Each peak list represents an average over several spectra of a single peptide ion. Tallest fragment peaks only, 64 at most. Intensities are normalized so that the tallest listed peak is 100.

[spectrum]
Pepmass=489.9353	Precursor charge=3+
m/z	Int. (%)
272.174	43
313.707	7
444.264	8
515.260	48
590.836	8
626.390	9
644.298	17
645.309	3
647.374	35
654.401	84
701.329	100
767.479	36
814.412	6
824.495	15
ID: SSIRPLLGENEPR 99%
Intensity explained: 96% | Cleavages seen: 8 of 12 | Order taken from the database: P5-L6, N10-E11, P12-R13
What each peak is:
| m/z | ion |
|---|---|
| 701.33 | y6 |
| 654.40 | b6 |
| 515.26 | y4 |
| 272.17 | y2 |
| 767.48 | b7 |
| 647.37 | y11^2 |
| 644.30 | y5 |
| 824.50 | b8 |
| 444.26 | b4 |
| 590.84 | y10^2 |
| 814.41 | y7 |
| 645.31 | y5 isotope |

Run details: The analysed material came from Zea mays. Tandem mass spectra were obtained by CID.